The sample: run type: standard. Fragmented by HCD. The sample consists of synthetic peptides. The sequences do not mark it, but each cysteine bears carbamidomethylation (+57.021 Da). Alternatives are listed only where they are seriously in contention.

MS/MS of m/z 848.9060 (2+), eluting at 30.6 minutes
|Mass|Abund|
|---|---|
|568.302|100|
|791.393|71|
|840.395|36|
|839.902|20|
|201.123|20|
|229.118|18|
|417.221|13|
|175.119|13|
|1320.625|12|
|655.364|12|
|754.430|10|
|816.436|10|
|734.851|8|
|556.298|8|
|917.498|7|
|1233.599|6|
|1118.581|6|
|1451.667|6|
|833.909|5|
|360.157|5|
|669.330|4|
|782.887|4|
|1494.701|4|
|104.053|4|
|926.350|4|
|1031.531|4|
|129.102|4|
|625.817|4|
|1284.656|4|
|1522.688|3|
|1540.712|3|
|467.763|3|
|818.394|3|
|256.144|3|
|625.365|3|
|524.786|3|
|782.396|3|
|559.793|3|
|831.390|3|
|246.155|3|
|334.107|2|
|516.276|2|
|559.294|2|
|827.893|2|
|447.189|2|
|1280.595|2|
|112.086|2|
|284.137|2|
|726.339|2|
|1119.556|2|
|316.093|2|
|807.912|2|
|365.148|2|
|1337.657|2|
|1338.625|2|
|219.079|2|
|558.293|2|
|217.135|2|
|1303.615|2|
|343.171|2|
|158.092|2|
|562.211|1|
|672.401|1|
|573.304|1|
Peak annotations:
y1: 175.119
y2: 246.155
y4: 417.221
y6: 672.401
y8++: 467.763
y9++: 524.786
y10++: 568.302
y11++: 625.817
y12: 1337.657
y12++: 669.330
y13++: 734.851
y14++: 791.393
b2: 229.118
b3: 360.157
b4: 447.189
b5: 562.211
b8: 926.350
b11: 1280.595
b13: 1451.667
b13++: 726.339
b14: 1522.688
y1-NH3: 158.092
y3-NH3: 343.171
y5-NH3: 556.298
y6-NH3: 655.364
y7-NH3: 754.430
y8-NH3: 917.498
y9-NH3: 1031.531
y9-NH3++: 516.276
y10-NH3: 1118.581
y10-H2O++: 559.294
y10-NH3++: 559.793
y11-NH3: 1233.599
y12-NH3: 1320.625
y14-H2O++: 782.396
y14-NH3++: 782.887
a2: 201.123
a14: 1494.701
precursor-H2O++: 839.902
precursor-NH3++: 840.395
int(MS): 219.079
int(MSD-H2O): 316.093
int(MSD): 334.107
int(SNY): 365.148
M immonium: 104.053
R-NH3 immonium: 112.086
Possible identities:
  DIMSDSNYVVRGNAR (99%)
Calculated monoisotopic mass: 1695.7999 Da
Share of listed intensity explained: 89%
Cleavages seen: 12 of 14
Precursor neutral mass: 1695.797 Da
Stretches of unproven order: V10-R11, G12-N13